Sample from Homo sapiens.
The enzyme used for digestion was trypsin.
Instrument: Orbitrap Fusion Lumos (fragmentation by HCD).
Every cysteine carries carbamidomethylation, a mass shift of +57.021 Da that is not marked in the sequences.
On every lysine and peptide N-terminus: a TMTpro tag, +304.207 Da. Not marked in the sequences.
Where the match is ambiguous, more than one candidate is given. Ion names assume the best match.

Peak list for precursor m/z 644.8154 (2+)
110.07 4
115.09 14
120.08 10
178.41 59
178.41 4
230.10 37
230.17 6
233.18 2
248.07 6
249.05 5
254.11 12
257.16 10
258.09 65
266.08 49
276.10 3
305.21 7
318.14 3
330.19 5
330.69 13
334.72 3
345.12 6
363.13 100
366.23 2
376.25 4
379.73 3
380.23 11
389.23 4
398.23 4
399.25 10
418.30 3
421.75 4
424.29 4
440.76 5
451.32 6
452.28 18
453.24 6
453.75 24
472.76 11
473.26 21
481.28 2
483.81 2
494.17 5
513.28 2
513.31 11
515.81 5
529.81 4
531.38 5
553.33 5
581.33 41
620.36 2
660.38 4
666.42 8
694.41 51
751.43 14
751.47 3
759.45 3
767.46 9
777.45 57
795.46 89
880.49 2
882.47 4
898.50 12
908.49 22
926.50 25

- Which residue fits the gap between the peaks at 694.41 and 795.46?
  The residue matching the gap of 101.05 is threonine (T), residue mass 101.05.

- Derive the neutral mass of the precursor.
  First m/z − 1.00728, then × 2: 1287.616 Da.

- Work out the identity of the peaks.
  y2 +CS (266.08); y3 +P (363.13); y4 +M (494.17); b1 +F (452.28); b2 +E (581.33); b3 +L (694.41); b4 +T (795.46); b5 +M (926.50); y2-H2O (248.07); y3-H2O (345.12); b4-H2O (777.45); b5-H2O (908.49); a1 (424.29); a2 (553.33); a3 (666.42); a4 (767.46); a5 (898.50); internal PC-CO (230.10); internal PC (258.09); immonium F (120.08); cleaved tag (305.21)

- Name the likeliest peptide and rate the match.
  FELTMPCS
Probability correct: 0.99

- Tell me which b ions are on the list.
  b1, b2, b3, b4 and b5.

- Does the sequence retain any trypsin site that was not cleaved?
  No site was missed.

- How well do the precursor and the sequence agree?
  The error is -0.1 ppm relative to the theoretical m/z of 644.8155.